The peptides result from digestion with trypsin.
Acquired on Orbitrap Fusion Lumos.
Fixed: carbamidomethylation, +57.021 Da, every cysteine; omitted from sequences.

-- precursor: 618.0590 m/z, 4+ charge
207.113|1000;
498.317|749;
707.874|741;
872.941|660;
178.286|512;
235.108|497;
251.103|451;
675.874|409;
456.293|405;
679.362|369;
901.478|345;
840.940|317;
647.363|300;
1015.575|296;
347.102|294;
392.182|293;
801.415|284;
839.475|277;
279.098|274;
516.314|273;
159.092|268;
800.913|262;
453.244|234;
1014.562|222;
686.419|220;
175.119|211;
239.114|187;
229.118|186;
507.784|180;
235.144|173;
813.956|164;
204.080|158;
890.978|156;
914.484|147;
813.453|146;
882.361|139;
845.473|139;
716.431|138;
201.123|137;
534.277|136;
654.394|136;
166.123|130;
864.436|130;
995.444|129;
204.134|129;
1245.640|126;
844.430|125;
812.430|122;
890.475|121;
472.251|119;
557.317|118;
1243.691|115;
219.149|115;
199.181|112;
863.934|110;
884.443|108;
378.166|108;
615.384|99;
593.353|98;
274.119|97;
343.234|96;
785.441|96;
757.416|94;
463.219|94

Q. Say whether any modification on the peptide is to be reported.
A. Modified: yes (oxidation on M12).

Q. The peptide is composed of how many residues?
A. 22 residues long.

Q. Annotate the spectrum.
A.
175.119 → y1
456.293 → y4
593.353 → y5
901.478 → y8
1014.562 → y9
507.784 → y9++
557.317 → y10++
679.362 → y12++
453.244 → y12+++
707.874 → y13++
472.251 → y13+++
800.913 → y14++
534.277 → y14+++
844.430 → y15++
872.941 → y16++
235.108 → b2
463.219 → b4
884.443 → y8-NH3
647.363 → y12-CH4SO++
675.874 → y13-CH4SO++
812.430 → y15-CH4SO++
840.940 → y16-CH4SO++
863.934 → y16-H2O++
207.113 → a2
201.123 → internal ID-CO
229.118 → internal ID
251.103 → internal DY-CO
274.119 → internal SW
279.098 → internal DY
378.166 → internal DYV
392.182 → internal YID
159.092 → immonium W
801.415 → y14++ iso1
864.436 → y16-H2O++ iso1

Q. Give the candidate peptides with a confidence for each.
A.
1. AYIDYVGSWGPM[Oxidation]VLGHNHPAIR [99%]